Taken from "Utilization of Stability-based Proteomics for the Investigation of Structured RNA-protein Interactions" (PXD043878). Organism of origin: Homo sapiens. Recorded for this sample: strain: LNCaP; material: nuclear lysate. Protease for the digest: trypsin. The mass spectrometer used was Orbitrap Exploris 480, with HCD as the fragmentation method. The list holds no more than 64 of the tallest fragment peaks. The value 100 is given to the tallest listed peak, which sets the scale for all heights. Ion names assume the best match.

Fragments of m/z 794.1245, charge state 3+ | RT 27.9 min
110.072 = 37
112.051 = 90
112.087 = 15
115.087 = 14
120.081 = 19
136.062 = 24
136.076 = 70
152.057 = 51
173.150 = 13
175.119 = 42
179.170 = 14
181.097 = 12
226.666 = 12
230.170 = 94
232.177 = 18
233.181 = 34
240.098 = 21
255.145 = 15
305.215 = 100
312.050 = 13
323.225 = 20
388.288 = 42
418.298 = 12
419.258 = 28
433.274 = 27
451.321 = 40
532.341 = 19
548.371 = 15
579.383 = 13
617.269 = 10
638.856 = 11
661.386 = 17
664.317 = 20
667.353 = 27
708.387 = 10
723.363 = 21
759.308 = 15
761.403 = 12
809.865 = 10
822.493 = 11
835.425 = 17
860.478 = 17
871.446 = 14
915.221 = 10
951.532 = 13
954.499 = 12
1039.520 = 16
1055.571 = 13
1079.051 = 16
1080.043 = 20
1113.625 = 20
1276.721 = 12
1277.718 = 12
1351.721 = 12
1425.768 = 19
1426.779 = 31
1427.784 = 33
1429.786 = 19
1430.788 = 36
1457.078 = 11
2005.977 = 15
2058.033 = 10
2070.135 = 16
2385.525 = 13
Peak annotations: y1 +K[TMTpro] 451.321 | y4 +LEE 822.493 | y5 +E 951.532 | b1 +[TMTpro]-N 419.258 | b2 +L 532.341 | b3 +E 661.386 | b5 +AQ 860.478 | imm. H 110.072 | intact tag 305.215
Peptide call: [TMTpro]-NLEAQHK[TMTpro]ELEEK[TMTpro]
Probability: 0.90
Elemental formula: C86[13C]21H177N21[15N]6O32; Theoretical neutral mass: 2379.3580 Da; Precursor mass error: -2.6 ppm; Share of listed intensity explained: 19%; Cleavages seen: 7 of 11; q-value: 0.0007; From protein: Septin-7 (SEPTIN7, Q16181); Taxon: Homo sapiens; Precursor neutral mass: 2379.352 Da; Residues the ladder does not order: A4-Q5, H6-K7, L9-E11